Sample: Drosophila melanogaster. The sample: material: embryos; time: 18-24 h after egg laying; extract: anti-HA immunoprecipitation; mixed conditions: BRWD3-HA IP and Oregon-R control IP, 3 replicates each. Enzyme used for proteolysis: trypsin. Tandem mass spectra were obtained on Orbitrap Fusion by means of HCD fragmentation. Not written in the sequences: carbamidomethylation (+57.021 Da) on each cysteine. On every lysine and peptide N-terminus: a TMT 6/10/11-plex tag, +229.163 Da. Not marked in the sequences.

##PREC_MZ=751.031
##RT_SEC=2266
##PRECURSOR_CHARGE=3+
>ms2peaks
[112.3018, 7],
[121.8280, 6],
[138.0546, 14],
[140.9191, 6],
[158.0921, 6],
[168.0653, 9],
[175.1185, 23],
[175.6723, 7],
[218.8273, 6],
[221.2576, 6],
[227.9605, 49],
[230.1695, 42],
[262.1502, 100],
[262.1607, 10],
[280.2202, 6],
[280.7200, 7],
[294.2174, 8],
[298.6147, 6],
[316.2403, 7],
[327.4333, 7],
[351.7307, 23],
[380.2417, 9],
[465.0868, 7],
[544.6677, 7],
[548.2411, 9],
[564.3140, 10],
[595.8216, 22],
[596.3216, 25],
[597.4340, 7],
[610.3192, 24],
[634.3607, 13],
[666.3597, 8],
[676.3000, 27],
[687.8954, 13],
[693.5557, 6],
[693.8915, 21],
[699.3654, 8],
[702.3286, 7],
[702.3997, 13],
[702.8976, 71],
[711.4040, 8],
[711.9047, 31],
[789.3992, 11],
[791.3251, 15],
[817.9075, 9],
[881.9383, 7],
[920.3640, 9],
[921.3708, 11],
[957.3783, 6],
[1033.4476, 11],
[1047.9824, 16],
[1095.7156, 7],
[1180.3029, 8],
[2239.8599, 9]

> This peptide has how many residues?
18 residues in total.

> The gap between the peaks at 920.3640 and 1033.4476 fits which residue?
The spacing of 113.0836 matches leucine or isoleucine (L/I), whose residue mass is 113.0841.

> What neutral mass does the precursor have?
2250.071 Da; that is (m/z − 1.00728) times 3.

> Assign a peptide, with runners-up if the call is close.
KDGAGNGCLEDGAGNDSR [0.99]

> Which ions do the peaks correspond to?
158.0921 (y1-NH3) | 175.1185 (y1) | 230.1695 (cleaved tag) | 262.1502 (y2) | 294.2174 (b1²⁺) | 351.7307 (b2²⁺) | 380.2417 (b3²⁺) | 548.2411 (y5) | 666.3597 (b9²⁺) | 676.3000 (y7) | 791.3251 (y8) | 920.3640 (y9) | 1033.4476 (y10)

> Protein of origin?
Uncharacterized protein CG1677 (CG1677, Q0E5N4), residues 347 to 364 (other genes whose proteins hold it: 1).